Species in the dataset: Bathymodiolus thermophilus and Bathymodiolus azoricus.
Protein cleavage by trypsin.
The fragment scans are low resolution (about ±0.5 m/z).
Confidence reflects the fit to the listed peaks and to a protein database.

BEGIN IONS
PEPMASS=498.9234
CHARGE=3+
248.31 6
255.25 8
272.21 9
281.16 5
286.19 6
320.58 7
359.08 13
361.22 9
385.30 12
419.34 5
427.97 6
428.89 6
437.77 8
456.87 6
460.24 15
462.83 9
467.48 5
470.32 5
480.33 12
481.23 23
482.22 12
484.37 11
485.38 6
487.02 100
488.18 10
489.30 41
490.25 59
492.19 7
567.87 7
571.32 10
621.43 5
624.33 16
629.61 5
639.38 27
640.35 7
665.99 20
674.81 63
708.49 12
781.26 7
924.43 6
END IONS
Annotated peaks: y2 (248.31), b6++ (286.19), y3 (361.22), b4 (385.30), y7++ (419.34), b9++ (437.77), y8++ (462.83), b5 (484.37), b11++ (567.87), b6 (571.32), y5 (621.43), b12++ (624.33), b13-H2O++ (665.99), b13++ (674.81), y6 (708.49), y8 (924.43)
Interpretation: RGGNVSSESLM(+15.99)LTK
How sure: 99%
Other candidates: -
PTMs: oxidation on M11; Elemental formula: C60H107N19O23S; Calculated monoisotopic mass: 1493.7508 Da; Mass error: -1.6 ppm; Share of listed intensity explained: 34%; Bond coverage: 9 of 13; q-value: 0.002